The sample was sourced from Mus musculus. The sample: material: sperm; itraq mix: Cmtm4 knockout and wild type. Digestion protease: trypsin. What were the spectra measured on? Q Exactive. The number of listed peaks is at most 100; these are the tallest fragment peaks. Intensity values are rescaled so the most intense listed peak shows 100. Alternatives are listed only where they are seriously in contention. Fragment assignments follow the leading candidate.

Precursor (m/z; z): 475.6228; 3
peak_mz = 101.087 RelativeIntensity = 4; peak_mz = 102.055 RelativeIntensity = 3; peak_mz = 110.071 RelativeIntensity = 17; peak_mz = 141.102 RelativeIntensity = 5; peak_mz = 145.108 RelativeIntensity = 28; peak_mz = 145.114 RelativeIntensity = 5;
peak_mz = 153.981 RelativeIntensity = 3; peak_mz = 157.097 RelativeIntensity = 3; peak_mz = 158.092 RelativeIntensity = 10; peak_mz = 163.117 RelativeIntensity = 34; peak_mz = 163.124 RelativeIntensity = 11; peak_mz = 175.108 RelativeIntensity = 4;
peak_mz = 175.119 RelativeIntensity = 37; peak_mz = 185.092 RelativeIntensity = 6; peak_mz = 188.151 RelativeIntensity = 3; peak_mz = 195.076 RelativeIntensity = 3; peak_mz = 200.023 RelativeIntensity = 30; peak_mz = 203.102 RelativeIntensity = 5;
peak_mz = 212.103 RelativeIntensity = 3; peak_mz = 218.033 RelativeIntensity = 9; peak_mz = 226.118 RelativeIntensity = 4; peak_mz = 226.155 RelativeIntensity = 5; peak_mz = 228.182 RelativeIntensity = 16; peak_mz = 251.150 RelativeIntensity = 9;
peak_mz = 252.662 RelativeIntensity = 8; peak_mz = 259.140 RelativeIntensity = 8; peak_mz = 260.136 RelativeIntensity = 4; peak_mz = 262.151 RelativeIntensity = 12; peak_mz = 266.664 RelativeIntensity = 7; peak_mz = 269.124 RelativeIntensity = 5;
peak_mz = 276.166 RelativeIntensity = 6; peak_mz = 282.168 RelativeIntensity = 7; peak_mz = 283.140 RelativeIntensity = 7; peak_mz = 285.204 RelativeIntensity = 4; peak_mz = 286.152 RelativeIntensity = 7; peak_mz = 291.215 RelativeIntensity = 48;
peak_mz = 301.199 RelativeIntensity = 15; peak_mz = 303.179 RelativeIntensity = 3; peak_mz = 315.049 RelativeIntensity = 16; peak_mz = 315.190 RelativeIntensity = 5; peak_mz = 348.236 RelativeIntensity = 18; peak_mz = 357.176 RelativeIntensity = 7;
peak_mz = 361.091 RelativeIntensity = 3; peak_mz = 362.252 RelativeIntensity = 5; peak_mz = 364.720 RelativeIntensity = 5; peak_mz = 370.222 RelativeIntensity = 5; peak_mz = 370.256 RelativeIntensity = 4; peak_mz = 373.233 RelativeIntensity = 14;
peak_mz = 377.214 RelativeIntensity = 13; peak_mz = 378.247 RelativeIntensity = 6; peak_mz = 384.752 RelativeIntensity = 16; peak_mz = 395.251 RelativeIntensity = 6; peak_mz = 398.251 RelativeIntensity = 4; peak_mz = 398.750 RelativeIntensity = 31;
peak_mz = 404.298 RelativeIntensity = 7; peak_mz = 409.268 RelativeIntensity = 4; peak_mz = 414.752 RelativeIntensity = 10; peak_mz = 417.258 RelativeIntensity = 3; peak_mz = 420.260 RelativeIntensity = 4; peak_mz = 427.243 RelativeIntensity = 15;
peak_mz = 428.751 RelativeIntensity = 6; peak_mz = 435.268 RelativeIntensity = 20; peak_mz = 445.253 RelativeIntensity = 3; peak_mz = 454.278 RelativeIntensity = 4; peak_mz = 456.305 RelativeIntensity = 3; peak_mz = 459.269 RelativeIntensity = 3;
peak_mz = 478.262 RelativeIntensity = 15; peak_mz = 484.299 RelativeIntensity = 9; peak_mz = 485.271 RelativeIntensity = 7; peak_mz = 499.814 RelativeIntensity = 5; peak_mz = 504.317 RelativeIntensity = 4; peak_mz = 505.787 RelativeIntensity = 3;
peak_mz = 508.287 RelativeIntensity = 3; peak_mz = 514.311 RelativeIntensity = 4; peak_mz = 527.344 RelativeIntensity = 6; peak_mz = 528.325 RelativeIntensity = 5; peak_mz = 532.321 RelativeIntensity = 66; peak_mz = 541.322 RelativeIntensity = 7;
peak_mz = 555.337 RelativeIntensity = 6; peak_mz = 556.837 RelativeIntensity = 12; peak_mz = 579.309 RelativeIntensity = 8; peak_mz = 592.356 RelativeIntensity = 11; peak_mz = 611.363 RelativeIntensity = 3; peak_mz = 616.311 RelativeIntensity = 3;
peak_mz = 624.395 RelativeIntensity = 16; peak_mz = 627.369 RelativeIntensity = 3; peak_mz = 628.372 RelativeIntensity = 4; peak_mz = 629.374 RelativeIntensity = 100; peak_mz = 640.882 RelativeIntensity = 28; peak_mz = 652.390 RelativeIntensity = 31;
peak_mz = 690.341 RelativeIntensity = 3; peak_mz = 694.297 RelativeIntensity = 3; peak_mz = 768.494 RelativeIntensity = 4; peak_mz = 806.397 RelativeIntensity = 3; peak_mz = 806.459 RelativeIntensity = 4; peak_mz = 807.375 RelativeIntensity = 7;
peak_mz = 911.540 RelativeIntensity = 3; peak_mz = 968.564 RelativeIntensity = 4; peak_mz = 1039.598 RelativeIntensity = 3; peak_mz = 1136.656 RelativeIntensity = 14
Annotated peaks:
291.215,y1
348.236,y2
435.268,y3
532.321,y4
266.664,y4++
629.374,y5
315.190,y5++
499.814,y7++
528.325,y8++
556.837,y9++
592.356,y10++
370.222,b3
427.243,b4
398.750,b6++
417.258,y3-H2O
514.311,y4-H2O
611.363,y5-H2O
285.204,a2
212.103,GGP internal
283.140,AGGP internal
484.299,GGPK[iTRAQ4plex] internal
145.108,cleaved tag
Hits:
* [iTRAQ4plex]-PAGGPK[iTRAQ4plex]PPSGK[iTRAQ4plex]: 0.99
Chemical formula: C56[13C]9H109N16[15N]3O16; Calculated monoisotopic mass: 1423.8513 Da; Intensity explained: 39%; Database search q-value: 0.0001; Order not fixed by the main ion series: P5-K6